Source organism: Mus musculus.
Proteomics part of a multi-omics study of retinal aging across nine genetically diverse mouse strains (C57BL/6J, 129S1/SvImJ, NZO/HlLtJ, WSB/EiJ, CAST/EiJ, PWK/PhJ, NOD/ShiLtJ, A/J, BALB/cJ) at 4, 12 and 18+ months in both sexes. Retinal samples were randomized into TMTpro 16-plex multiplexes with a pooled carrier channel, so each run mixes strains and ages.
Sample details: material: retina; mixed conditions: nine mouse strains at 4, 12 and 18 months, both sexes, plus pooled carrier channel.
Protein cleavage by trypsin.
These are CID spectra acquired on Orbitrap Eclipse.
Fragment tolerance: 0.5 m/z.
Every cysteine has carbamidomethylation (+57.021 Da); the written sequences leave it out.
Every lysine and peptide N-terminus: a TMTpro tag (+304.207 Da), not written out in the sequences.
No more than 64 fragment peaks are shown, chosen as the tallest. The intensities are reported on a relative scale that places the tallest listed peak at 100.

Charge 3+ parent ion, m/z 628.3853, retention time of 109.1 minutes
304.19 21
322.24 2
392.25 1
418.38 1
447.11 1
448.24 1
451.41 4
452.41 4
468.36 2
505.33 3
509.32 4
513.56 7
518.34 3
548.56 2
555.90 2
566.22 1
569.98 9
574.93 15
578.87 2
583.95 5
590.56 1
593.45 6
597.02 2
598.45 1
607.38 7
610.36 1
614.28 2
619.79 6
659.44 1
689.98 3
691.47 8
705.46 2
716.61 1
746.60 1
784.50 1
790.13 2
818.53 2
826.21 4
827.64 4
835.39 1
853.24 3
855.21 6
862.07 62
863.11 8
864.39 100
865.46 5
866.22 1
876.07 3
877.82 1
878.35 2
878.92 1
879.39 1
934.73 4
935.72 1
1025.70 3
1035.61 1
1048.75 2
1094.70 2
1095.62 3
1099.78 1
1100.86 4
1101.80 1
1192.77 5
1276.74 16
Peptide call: SLWPFLIDKR
Probability correct: 0.99
Mods: only the fixed ones; Precursor mass error: +0.8 ppm; Share of listed intensity explained: 19%; Bonds covered: 5 of 9; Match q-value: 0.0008; Protein match: Methionine adenosyltransferase 2 subunit beta (Mat2b, Q99LB6); Location: 318-327; Organism: Mus musculus; Specificity: one end was not made by the enzyme; Order taken from the database: S1-L2, F5-D8
Identified fragments:
304.19 21 y2²⁺
322.24 2 ?
392.25 1 ?
418.38 1 ?
447.11 1 ?
448.24 1 ?
451.41 4 ?
452.41 4 ?
468.36 2 ?
505.33 3 b2
509.32 4 ?
513.56 7 ?
518.34 3 ?
548.56 2 ?
555.90 2 ?
566.22 1 ?
569.98 9 ?
574.93 15 ?
578.87 2 ?
583.95 5 ?
590.56 1 ?
593.45 6 ?
597.02 2 ?
598.45 1 ?
607.38 7 y2
610.36 1 ?
614.28 2 ?
619.79 6 ?
659.44 1 ?
689.98 3 y8²⁺
691.47 8 b3
705.46 2 ?
716.61 1 ?
746.60 1 ?
784.50 1 ?
790.13 2 ?
818.53 2 ?
826.21 4 ?
827.64 4 ?
835.39 1 ?
853.24 3 ?
855.21 6 b9²⁺
862.07 62 ?
863.11 8 ?
864.39 100 ?
865.46 5 ?
866.22 1 ?
876.07 3 ?
877.82 1 ?
878.35 2 ?
878.92 1 ?
879.39 1 ?
934.73 4 ?
935.72 1 ?
1025.70 3 ?
1035.61 1 ?
1048.75 2 ?
1094.70 2 ?
1095.62 3 y6
1099.78 1 ?
1100.86 4 ?
1101.80 1 ?
1192.77 5 y7
1276.74 16 b8